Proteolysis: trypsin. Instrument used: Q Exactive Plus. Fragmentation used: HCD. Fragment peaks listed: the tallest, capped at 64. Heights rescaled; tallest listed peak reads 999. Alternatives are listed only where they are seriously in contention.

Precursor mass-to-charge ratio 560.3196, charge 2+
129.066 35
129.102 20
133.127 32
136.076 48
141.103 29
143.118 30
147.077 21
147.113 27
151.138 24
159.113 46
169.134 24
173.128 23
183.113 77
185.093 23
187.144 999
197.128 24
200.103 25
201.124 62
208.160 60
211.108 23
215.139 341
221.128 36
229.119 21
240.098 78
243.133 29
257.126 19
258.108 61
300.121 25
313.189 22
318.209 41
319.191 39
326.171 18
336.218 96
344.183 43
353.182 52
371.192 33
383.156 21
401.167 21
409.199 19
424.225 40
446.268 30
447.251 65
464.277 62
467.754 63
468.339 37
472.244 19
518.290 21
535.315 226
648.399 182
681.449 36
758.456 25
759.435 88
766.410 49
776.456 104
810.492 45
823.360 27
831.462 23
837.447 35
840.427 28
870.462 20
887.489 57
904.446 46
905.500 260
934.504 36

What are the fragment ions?
133.127: y(1)-H2O
151.138: y(1)
187.144: a(2)
197.128: b(2)-H2O
200.103: int AQ
208.160: y(2)
215.139: b(2)
240.098: int EQ-H2O
243.133: int LE
257.126: int QQ
258.108: int EQ
313.189: int QLA
318.209: y(3)-H2O
319.191: y(3)-NH3
326.171: b(3)-H2O
336.218: y(3)
344.183: b(3)
353.182: int LEQ-H2O
371.192: int LEQ
446.268: y(4)-H2O
447.251: y(4)-NH3
464.277: y(4)
472.244: b(4)
518.290: y(5)-NH3
535.315: y(5)
648.399: y(6)
759.435: y(7)-NH3
766.410: b(7)-H2O
776.456: y(7)
887.489: y(8)-H2O
905.500: y(8)

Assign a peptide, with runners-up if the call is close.
TLEQLAQQGK[+4.0251], probability 99%